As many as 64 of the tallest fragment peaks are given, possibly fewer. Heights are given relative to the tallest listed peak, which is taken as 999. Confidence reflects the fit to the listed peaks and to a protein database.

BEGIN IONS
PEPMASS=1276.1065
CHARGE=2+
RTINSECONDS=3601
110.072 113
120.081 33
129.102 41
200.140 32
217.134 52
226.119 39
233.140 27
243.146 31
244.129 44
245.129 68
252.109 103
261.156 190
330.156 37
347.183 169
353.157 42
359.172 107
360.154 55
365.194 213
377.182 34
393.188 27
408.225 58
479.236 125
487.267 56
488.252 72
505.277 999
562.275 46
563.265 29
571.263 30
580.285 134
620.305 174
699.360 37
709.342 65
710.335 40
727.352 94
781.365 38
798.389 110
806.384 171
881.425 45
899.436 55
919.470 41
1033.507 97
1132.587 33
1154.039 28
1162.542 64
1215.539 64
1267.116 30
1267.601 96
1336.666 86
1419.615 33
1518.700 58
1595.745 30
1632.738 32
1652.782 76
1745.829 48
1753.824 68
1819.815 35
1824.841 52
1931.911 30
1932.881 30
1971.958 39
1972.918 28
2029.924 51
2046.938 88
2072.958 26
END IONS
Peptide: NIHNTFATGGSDGFVNIWDPFNK (99%)
Modified residues: none
Monoisotopic mass: 2550.1928 Da
Error: +2.2 ppm
Cleavages seen: 17 of 22
Source protein: Mitotic checkpoint protein BUB3 (BUB3, O43684)
Position in protein: 244-266
Protein's organism: Homo sapiens
Residues whose order the peaks leave open: N1-I2, G10-D12, G13-F14, N22-K23
Fragment assignments:
261.156: y2
408.225: y3
505.277: y4
620.305: y5
806.384: y6
919.470: y7
1033.507: y8
1132.587: y9
1336.666: y11
1595.745: y14
1652.782: y15
1753.824: y16
1824.841: y17
2072.958: y19
1162.542: y21 2+
365.194: b3
479.236: b4
580.285: b5
727.352: b6
798.389: b7
899.436: b8
1215.539: b12
1419.615: b14
1518.700: b15
1632.738: b16
1745.829: b17
1931.911: b18
2046.938: b19
129.102: y1-H2O
243.146: y2-H2O
244.129: y2-NH3
487.267: y4-H2O
488.252: y4-NH3
1154.039: y21-NH3 2+
347.183: b3-H2O
562.275: b5-H2O
563.265: b5-NH3
709.342: b6-H2O
710.335: b6-NH3
781.365: b7-NH3
881.425: b8-H2O
2029.924: b19-NH3
200.140: a2
699.360: a6
1267.601: precursor-NH3 2+
217.134: internal PF-CO
245.129: internal PF
252.109: internal HN
353.157: internal HNT
359.172: internal PFN
360.154: internal DPF
377.182: internal FATG
110.072: imm. H
120.081: imm. F

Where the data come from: The sample was taken from Homo sapiens. MS/MS fragmentation: HCD.